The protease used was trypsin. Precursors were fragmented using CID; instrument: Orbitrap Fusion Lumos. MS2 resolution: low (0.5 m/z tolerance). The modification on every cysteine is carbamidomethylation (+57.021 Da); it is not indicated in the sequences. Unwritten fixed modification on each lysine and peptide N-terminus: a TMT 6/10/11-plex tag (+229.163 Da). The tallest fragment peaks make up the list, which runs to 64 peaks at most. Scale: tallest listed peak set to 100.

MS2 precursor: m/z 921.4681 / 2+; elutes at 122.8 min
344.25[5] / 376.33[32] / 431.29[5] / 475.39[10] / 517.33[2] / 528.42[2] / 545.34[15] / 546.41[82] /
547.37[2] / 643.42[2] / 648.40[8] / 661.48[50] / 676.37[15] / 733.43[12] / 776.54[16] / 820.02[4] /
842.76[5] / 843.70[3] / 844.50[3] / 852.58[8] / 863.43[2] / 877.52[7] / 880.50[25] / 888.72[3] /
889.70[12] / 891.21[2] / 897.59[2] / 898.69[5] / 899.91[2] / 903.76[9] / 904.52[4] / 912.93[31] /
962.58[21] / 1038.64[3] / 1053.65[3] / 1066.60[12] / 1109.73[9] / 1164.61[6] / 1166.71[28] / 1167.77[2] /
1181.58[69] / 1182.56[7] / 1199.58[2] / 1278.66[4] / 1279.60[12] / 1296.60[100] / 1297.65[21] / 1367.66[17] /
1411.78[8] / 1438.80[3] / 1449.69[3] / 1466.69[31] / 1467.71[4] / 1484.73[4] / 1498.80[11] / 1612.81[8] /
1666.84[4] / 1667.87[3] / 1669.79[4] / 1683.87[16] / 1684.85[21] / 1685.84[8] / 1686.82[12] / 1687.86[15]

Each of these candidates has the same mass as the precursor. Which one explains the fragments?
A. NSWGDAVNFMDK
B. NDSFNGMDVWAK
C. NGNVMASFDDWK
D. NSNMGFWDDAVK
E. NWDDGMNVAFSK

D fits best. Compare the matched b and y ions: 7 for A, 7 for B, 5 for C, 21 for D and 4 for E.

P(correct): 99%
Annotation: b9 1296.60, y3 546.41, b8 1181.58, y4 661.48, y1 376.33, parent-H2O 2+ 912.93, b11 1466.69, y8 1166.71, b6 880.50, y6 962.58, b10 1367.66, y5 776.54, b3 545.34, b4 676.37, b7 1066.60, b9-NH3 1279.60, b5 733.43, y11 1498.80, y2 475.39, y7 1109.73, y10 1411.78, a4 648.40, b8 iso1 1182.56, b8-NH3 1164.61, b1 344.25, b2 431.29, b11 iso1 1467.71, b9-H2O 1278.66, a7 1038.64, a11 1438.80, b11-NH3 1449.69, b6-NH3 863.43, y3 iso1 547.37, y8 iso1 1167.77, a3 517.33, y4-H2O 643.42